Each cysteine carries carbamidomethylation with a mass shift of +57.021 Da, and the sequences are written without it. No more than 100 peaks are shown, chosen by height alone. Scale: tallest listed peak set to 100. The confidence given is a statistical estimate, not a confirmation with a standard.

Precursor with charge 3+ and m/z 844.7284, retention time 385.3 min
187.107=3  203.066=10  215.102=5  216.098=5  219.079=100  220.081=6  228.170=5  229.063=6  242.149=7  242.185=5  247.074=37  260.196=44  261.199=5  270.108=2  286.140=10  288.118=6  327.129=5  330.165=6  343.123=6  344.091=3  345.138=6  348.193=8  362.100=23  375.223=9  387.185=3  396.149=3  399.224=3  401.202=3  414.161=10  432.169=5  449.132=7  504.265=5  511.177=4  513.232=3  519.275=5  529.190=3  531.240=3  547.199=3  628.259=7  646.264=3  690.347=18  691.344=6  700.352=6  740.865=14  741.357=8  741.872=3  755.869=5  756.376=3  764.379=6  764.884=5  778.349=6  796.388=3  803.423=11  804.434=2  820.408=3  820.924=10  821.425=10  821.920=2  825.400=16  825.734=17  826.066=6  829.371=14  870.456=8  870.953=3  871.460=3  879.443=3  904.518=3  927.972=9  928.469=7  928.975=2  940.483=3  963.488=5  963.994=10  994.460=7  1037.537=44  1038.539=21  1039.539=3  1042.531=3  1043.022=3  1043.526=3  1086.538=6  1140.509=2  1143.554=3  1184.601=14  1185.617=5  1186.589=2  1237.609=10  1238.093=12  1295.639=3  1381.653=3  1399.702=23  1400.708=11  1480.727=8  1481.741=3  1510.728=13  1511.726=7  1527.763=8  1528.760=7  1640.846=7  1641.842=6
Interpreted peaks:
260.196,y2
375.223,y3
504.265,y4
690.347,y5
803.423,y6
940.483,y7
1037.537,y8
519.275,y8²⁺
1184.601,y9
1399.702,y11
700.352,y11²⁺
1527.763,y12
764.379,y12²⁺
1640.846,y13
820.924,y13²⁺
870.456,y14²⁺
927.972,y15²⁺
963.488,y16²⁺
1042.531,y18²⁺
1143.554,y20²⁺
247.074,b2
362.100,b3
449.132,b4
242.185,y2-H2O
1295.639,y10-NH3
1510.728,y12-NH3
755.869,y12-NH3²⁺
229.063,b2-H2O
344.091,b3-H2O
219.079,a2
187.107,internal DV-CO
203.066,internal DS
215.102,internal DV
216.098,internal QS
242.149,internal IQ
270.108,internal TAD-H2O
286.140,internal ADV
288.118,internal TAD
345.138,internal GTAD
387.185,internal TADV
399.224,internal ADVI
778.349,internal PHLWED
220.081,a2 iso1
261.199,y2 iso1
691.344,y5 iso1
756.376,y12-NH3²⁺ iso1
764.884,y12²⁺ iso1
804.434,y6 iso1
821.425,y13²⁺ iso1
821.920,y13²⁺ iso2
870.953,y14²⁺ iso1
871.460,y14²⁺ iso2
928.469,y15²⁺ iso1
928.975,y15²⁺ iso2
963.994,y16²⁺ iso1
1038.539,y8 iso1
1039.539,y8 iso2
1400.708,y11 iso1
1511.726,y12-NH3 iso1
1528.760,y12 iso1
1641.842,y13 iso1
Top hit: DMDSGTADVIQSQFPHLWEDIK, 99%
Modified residues: none
Chemical formula: C111H166N28O38S
Precursor mass error: -0.2 ppm
Cleavages seen: 17 of 21
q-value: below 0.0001
Order not fixed by the main ion series: D1-M2, G5-T6, S12-Q13, I21-K22

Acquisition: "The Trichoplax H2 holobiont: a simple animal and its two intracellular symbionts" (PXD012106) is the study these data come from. Origin (species): Trichoplax sp. H2. Conditions of this sample: material: whole animals. The peptides result from digestion with trypsin. Acquisition details: instrument Q Exactive, fragmentation HCD.